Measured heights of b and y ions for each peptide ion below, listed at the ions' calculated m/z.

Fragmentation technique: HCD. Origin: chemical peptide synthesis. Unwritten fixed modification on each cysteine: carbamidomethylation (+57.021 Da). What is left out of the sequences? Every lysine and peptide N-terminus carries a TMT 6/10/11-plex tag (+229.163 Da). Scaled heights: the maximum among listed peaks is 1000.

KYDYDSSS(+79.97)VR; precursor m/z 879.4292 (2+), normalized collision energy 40
Mz 1230.641 Int 110 "b6+"
Mz 1143.609 Int 900 "b5+"
Mz 1028.582 Int 60 "b4+"
Mz 865.518 Int 860 "b3+"
Mz 750.491 Int 100 "b2+"
Mz 615.824 Int 130 "b6++"
Mz 587.428 Int 440 "b1+"
Mz 572.308 Int 780 "b5++"
Mz 274.187 Int 640 "y2+"
Mz 175.119 Int 1000 "y1+"

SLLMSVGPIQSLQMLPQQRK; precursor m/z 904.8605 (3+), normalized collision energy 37
Mz 1457.846 Int 143 "y10+"
Mz 1257.730 Int 171 "y8+"
Mz 1129.671 Int 200 "y7+"
Mz 1127.670 Int 200 "b9+"
Mz 1085.605 Int 57 "y17++"
Mz 1020.085 Int 171 "y16++"
Mz 998.631 Int 200 "y6+"
Mz 976.569 Int 114 "y15++"
Mz 927.035 Int 457 "y14++"
Mz 917.533 Int 743 "b7+"
Mz 898.524 Int 257 "y13++"
Mz 885.547 Int 829 "y5+"
Mz 860.511 Int 400 "b6+"
Mz 793.456 Int 143 "y11++"
Mz 761.443 Int 686 "b5+"
Mz 729.427 Int 114 "y10++"
Mz 685.911 Int 86 "y9++"
Mz 674.411 Int 543 "b4+"
Mz 629.369 Int 86 "y8++"
Mz 565.339 Int 57 "y7++"
Mz 543.370 Int 771 "b3+"
Mz 499.819 Int 86 "y6++"
Mz 443.277 Int 229 "y5++"
Mz 430.286 Int 543 "b2+"
Mz 376.276 Int 1000 "y1+"
Mz 317.202 Int 428 "b1+"

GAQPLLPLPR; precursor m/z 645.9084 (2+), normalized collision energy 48
Mz 933.588 Int 10 "y8+"
Mz 809.508 Int 110 "b6+"
Mz 805.529 Int 90 "y7+"
Mz 708.477 Int 10 "y6+"
Mz 696.424 Int 320 "b5+"
Mz 595.393 Int 40 "y5+"
Mz 583.340 Int 90 "b4+"
Mz 486.287 Int 1000 "b3+"
Mz 482.309 Int 200 "y4+"
Mz 385.256 Int 20 "y3+"
Mz 358.229 Int 330 "b2+"
Mz 287.192 Int 220 "b1+"
Mz 272.172 Int 240 "y2+"
Mz 175.119 Int 160 "y1+"

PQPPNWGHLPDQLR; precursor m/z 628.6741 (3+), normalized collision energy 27
Mz 1121.585 Int 10 "y9+"
Mz 1006.531 Int 160 "b7+"
Mz 949.509 Int 40 "b6+"
Mz 935.506 Int 70 "y8+"
Mz 878.484 Int 90 "y7+"
Mz 855.452 Int 10 "b13++"
Mz 798.910 Int 10 "b12++"
Mz 763.430 Int 140 "b5+"
Mz 741.425 Int 220 "y6+"
Mz 734.880 Int 50 "b11++"
Mz 715.370 Int 50 "y12++"
Mz 677.367 Int 10 "b10++"
Mz 628.841 Int 240 "b9++"
Mz 628.341 Int 1000 "y5+"
Mz 572.298 Int 630 "b8++"
Mz 561.296 Int 40 "y9++"
Mz 552.334 Int 10 "b3+"
Mz 531.289 Int 20 "y4+"
Mz 468.257 Int 60 "y8++"
Mz 455.282 Int 240 "b2+"
Mz 439.746 Int 130 "y7++"
Mz 416.262 Int 170 "y3+"
Mz 314.674 Int 10 "y5++"
Mz 288.203 Int 10 "y2+"
Mz 175.119 Int 60 "y1+"

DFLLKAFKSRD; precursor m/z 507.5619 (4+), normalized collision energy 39
Mz 952.541 Int 67 "y6+"
Mz 881.504 Int 44 "y5+"
Mz 842.022 Int 22 "y10++"
Mz 768.487 Int 44 "y9++"
Mz 718.434 Int 156 "b4+"
Mz 711.945 Int 89 "y8++"
Mz 655.403 Int 67 "y7++"
Mz 647.402 Int 178 "b7++"
Mz 605.350 Int 778 "b3+"
Mz 580.034 Int 489 "b9+++"
Mz 573.868 Int 311 "b6++"
Mz 561.683 Int 978 "y10+++"
Mz 551.023 Int 489 "b8+++"
Mz 538.349 Int 755 "b5++"
Mz 512.661 Int 156 "y9+++"
Mz 492.266 Int 889 "b2+"
Mz 476.774 Int 244 "y6++"
Mz 474.966 Int 133 "y8+++"
Mz 441.256 Int 67 "y5++"
Mz 437.271 Int 67 "y7+++"
Mz 377.178 Int 156 "y3+"
Mz 367.722 Int 67 "y4++"
Mz 345.197 Int 1000 "b1+"
Mz 290.146 Int 89 "y2+"
Mz 134.045 Int 44 "y1+"

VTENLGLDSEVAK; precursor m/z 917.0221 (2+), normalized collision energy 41
Mz 1504.806 Int 30 "y12+"
Mz 1457.769 Int 20 "b12+"
Mz 1386.731 Int 40 "b11+"
Mz 1287.663 Int 110 "b10+"
Mz 1274.715 Int 30 "y10+"
Mz 1160.672 Int 60 "y9+"
Mz 1158.620 Int 80 "b9+"
Mz 1071.588 Int 280 "b8+"
Mz 1047.588 Int 190 "y8+"
Mz 990.567 Int 60 "y7+"
Mz 956.561 Int 100 "b7+"
Mz 877.483 Int 160 "y6+"
Mz 843.477 Int 430 "b6+"
Mz 786.456 Int 330 "b5+"
Mz 762.456 Int 450 "y5+"
Mz 675.424 Int 110 "y4+"
Mz 673.372 Int 1000 "b4+"
Mz 559.329 Int 730 "b3+"
Mz 546.381 Int 390 "y3+"
Mz 447.313 Int 710 "y2+"
Mz 430.286 Int 490 "b2+"
Mz 376.276 Int 780 "y1+"
Mz 329.239 Int 980 "b1+"

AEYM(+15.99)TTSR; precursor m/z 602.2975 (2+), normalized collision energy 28
Mz 1029.476 Int 280 "b7+"
Mz 942.444 Int 160 "b6+"
Mz 903.388 Int 170 "y7+"
Mz 841.396 Int 220 "b5+"
Mz 774.345 Int 170 "y6+"
Mz 740.349 Int 240 "b4+"
Mz 464.246 Int 160 "y4+"
Mz 430.250 Int 470 "b2+"
Mz 363.199 Int 240 "y3+"
Mz 301.207 Int 260 "b1+"
Mz 262.151 Int 140 "y2+"
Mz 175.119 Int 1000 "y1+"

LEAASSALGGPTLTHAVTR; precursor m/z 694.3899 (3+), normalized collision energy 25
Mz 1222.690 Int 130 "y12+"
Mz 1109.606 Int 970 "y11+"
Mz 1086.599 Int 440 "b10+"
Mz 1052.585 Int 360 "y10+"
Mz 1029.578 Int 370 "b9+"
Mz 995.563 Int 620 "y9+"
Mz 972.556 Int 480 "b8+"
Mz 954.025 Int 120 "b18++"
Mz 903.502 Int 160 "b17++"
Mz 898.510 Int 140 "y8+"
Mz 859.472 Int 1000 "b7+"
Mz 853.967 Int 180 "b16++"
Mz 818.449 Int 220 "b15++"
Mz 805.436 Int 110 "y17++"
Mz 797.463 Int 180 "y7+"
Mz 788.435 Int 300 "b6+"
Mz 734.399 Int 70 "y15++"
Mz 701.403 Int 110 "b5+"
Mz 690.883 Int 90 "y14++"
Mz 684.379 Int 570 "y6+"
Mz 647.367 Int 80 "y13++"
Mz 614.371 Int 150 "b4+"
Mz 611.849 Int 360 "y12++"
Mz 583.331 Int 190 "y5+"
Mz 555.307 Int 700 "y11++"
Mz 543.334 Int 80 "b3+"
Mz 526.796 Int 720 "y10++"
Mz 498.285 Int 910 "y9++"
Mz 472.297 Int 60 "b2+"
Mz 446.272 Int 100 "y4+"
Mz 399.235 Int 50 "y7++"
Mz 375.235 Int 70 "y3+"
Mz 343.254 Int 120 "b1+"
Mz 292.169 Int 70 "y5++"
Mz 276.167 Int 130 "y2+"
Mz 175.119 Int 120 "y1+"

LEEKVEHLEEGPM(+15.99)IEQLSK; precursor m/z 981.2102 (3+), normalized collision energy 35
Mz 1751.958 Int 50 "b11+"
Mz 1694.937 Int 60 "b10+"
Mz 1565.894 Int 100 "b9+"
Mz 1436.851 Int 60 "b8+"
Mz 1376.729 Int 50 "y10+"
Mz 1323.767 Int 120 "b7+"
Mz 1247.687 Int 70 "y9+"
Mz 1190.665 Int 50 "y8+"
Mz 1186.708 Int 290 "b6+"
Mz 1057.666 Int 130 "b5+"
Mz 998.527 Int 60 "b13++"
Mz 958.597 Int 160 "b4+"
Mz 946.577 Int 190 "y6+"
Mz 925.009 Int 100 "b12++"
Mz 876.483 Int 410 "b11++"
Mz 847.972 Int 380 "b10++"
Mz 833.493 Int 440 "y5+"
Mz 783.451 Int 550 "b9++"
Mz 718.929 Int 470 "b8++"
Mz 704.450 Int 390 "y4+"
Mz 662.387 Int 1000 "b7++"
Mz 601.339 Int 130 "b3+"
Mz 593.858 Int 640 "b6++"
Mz 576.392 Int 370 "y3+"
Mz 529.337 Int 170 "b5++"
Mz 479.802 Int 120 "b4++"
Mz 472.297 Int 190 "b2+"
Mz 463.308 Int 610 "y2+"
Mz 376.276 Int 560 "y1+"
Mz 343.254 Int 180 "b1+"

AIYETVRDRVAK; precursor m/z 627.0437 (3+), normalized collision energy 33
Mz 1177.641 Int 222 "b8+"
Mz 1062.615 Int 111 "b7+"
Mz 817.509 Int 111 "y5+"
Mz 789.962 Int 250 "y11++"
Mz 752.428 Int 194 "b11++"
Mz 733.420 Int 306 "y10++"
Mz 706.397 Int 361 "b4+"
Mz 702.482 Int 417 "y4+"
Mz 667.375 Int 306 "b9++"
Mz 651.888 Int 111 "y9++"
Mz 589.324 Int 1000 "b8++"
Mz 587.367 Int 861 "y8++"
Mz 577.355 Int 83 "b3+"
Mz 546.381 Int 278 "y3+"
Mz 531.811 Int 83 "b7++"
Mz 447.313 Int 139 "y2+"
Mz 414.291 Int 194 "b2+"
Mz 409.258 Int 250 "y5++"
Mz 376.276 Int 389 "y1+"
Mz 351.745 Int 917 "y4++"
Mz 301.207 Int 306 "b1+"

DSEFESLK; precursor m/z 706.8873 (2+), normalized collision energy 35
Mz 1068.578 Int 380 "y7+"
Mz 1037.499 Int 180 "b7+"
Mz 981.545 Int 90 "y6+"
Mz 924.415 Int 530 "b6+"
Mz 852.503 Int 300 "y5+"
Mz 837.383 Int 720 "b5+"
Mz 708.340 Int 460 "b4+"
Mz 705.434 Int 300 "y4+"
Mz 576.392 Int 560 "y3+"
Mz 561.272 Int 770 "b3+"
Mz 489.360 Int 290 "y2+"
Mz 432.229 Int 300 "b2+"
Mz 376.276 Int 910 "y1+"
Mz 345.197 Int 1000 "b1+"

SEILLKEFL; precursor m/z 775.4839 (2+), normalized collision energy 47
Mz 991.639 Int 20 "y6+"
Mz 878.555 Int 40 "y5+"
Mz 785.497 Int 110 "b5+"
Mz 765.471 Int 60 "y4+"
Mz 672.413 Int 390 "b4+"
Mz 636.402 Int 20 "b7++"
Mz 571.881 Int 30 "b6++"
Mz 559.329 Int 570 "b3+"
Mz 446.245 Int 1000 "b2+"
Mz 317.202 Int 260 "b1+"